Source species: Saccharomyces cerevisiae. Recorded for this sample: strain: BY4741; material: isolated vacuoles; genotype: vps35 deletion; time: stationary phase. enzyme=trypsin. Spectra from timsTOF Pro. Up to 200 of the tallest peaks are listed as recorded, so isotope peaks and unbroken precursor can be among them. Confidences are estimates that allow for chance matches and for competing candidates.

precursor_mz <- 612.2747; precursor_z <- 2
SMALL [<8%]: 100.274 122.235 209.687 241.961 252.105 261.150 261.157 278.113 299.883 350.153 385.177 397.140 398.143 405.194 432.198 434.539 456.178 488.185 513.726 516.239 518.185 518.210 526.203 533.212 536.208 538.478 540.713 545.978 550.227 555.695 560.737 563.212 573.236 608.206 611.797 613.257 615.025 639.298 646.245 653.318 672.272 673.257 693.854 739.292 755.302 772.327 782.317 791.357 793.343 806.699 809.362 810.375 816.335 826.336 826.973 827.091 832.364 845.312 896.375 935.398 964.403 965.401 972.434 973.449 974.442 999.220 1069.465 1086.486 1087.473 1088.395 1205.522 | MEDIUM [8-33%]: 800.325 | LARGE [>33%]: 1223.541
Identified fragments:
261.16	y2
809.36	y6
405.19	y6^2
972.43	y7
1086.49	y8
252.11	b2
672.27	b5
800.33	b6
791.36	y6-H2O
1069.47	y8-NH3
398.14	b3-NH3
526.20	b4-NH3
782.32	b6-H2O
1223.54	precursor
Suggested sequence: HNYQEQYNK (0.99)
Modified residues: none | Elemental formula: C53H74N16O18 | Theoretical neutral mass: 1222.5367 Da | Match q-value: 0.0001 | From protein: Protease A inhibitor 3 (PAI3, P01094) | Order not shown by the fragments: Q4-E5, N8-K9